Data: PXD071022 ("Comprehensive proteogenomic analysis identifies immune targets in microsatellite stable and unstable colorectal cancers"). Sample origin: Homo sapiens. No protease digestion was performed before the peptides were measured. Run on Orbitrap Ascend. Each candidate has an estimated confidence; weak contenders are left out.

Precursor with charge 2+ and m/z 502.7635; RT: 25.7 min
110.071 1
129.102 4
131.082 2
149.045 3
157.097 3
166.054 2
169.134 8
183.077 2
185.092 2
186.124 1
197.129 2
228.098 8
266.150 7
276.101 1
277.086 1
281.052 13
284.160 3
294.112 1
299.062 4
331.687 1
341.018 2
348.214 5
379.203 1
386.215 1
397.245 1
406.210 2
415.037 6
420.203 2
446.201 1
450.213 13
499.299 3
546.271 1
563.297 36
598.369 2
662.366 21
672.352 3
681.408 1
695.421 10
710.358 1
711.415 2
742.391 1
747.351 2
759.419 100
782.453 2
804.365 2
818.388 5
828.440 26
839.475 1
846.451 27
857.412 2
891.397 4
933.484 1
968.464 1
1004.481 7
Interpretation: ASSPVLRQM[+15.9949] (confident)
Elemental formula: C41H73N13O14S
Calculated monoisotopic mass: 1003.5121 Da
Error: +0.4 ppm
Explained intensity: 79%
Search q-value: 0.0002
Source protein: Nuclear receptor coactivator 1 (NCOA1, Q15788)
Protein's organism: Homo sapiens
Observed mass: 1003.512 Da
Order taken from the database: none
Assigned peaks: 131.082 a2, 157.097 int(SP-CO), 166.054 y1, 169.134 int(PV-CO), 185.092 int(SP), 197.129 int(PV), 228.098 b3-H2O, 266.150 int(SPV-H2O), 276.101 y2-H2O, 277.086 y2-NH3, 284.160 int(SPV), 294.112 y2, 331.687 y5²⁺, 386.215 y3-CH4SO, 397.245 int(SPVL), 450.213 y3, 499.299 y4-CH4SO, 546.271 y4-NH3, 563.297 y4, 598.369 y5-CH4SO, 662.366 y5, 695.421 y6-CH4SO, 711.415 b7, 742.391 y6-NH3, 759.419 y6, 782.453 y7-CH4SO, 828.440 y7-H2O, 839.475 b8, 846.451 y7, 933.484 y8